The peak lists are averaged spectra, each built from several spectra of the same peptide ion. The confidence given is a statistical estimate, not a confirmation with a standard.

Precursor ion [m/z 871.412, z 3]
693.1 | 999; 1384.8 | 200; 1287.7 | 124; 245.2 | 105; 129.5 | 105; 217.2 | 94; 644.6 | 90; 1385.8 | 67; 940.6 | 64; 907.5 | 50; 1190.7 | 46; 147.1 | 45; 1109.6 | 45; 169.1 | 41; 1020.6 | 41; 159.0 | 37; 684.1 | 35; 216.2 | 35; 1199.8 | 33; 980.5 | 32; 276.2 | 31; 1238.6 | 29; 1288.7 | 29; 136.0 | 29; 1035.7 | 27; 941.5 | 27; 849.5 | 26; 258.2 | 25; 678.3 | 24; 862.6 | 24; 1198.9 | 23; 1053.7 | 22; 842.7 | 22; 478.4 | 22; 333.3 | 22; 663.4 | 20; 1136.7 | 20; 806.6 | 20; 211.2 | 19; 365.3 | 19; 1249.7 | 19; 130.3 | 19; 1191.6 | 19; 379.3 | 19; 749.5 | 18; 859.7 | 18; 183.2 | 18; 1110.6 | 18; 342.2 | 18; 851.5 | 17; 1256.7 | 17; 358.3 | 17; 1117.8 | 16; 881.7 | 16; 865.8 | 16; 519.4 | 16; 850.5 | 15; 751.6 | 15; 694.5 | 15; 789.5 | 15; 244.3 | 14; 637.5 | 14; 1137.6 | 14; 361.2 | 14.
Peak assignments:
ion	m/z
y1 +K	147.1
y2 +W	333.3
y5 +GSW	663.4
y6 +W	849.5
y8 +SV	1035.7
y9 +T	1136.7
y20^3+	842.7
b2 +SK	216.2
b8-H2O	980.5
b18-H2O^3+ or b18-NH3^3+	693.1
Y immonium	136.0
W immonium	159.0
y6 iso1	850.5
y9 iso1	1137.6
Ranking:
1. SKYEEDVFINNHTSVWGSWWK (prob. 99%)
Molecular formula: C122H166N30O35; Bond coverage: 8 of 20; Residues whose order the peaks leave open: Y3-H12, S14-V15, G17-W19

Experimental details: Source species: Zea mays. Tandem mass spectra were obtained by HCD. Fragment m/z values are accurate only to about 0.5.